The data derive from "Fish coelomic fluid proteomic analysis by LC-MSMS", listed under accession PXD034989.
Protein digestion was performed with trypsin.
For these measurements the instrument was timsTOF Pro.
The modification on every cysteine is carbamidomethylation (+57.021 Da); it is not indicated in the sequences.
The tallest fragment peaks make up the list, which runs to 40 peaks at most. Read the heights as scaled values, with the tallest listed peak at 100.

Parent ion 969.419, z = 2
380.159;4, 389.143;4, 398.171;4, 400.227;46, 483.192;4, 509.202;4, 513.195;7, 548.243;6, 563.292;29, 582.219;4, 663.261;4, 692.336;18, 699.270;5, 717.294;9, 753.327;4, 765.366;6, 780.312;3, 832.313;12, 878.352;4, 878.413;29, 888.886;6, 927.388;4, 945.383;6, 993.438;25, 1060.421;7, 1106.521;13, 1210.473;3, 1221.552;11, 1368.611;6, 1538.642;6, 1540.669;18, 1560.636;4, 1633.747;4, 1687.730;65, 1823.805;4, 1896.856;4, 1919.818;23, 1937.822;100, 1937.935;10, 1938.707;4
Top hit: YSFDGFDLDWEYPAGR (firm, 99%)
PTMs: none; Chemical formula: C91H116N20O28; Theoretical neutral mass: 1936.8268 Da; Intensity explained: 79%; Backbone bonds with an ion: 11 of 15; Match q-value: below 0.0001; Source protein: chitinase (LOC116043514, A0A8D0AGS5); Position in protein: 130-145
Assigned peaks: 380.159 b3-H2O; 398.171 b3; 400.227 y4; 513.195 b4; 563.292 y5; 692.336 y6; 699.270 b6-H2O; 717.294 b6; 832.313 b7; 878.413 y7; 927.388 b8-H2O; 945.383 b8; 993.438 y8; 1060.421 b9; 1106.521 y9; 1221.552 y10; 1368.611 y11; 1540.669 y13; 1687.730 y14; 1937.822 parent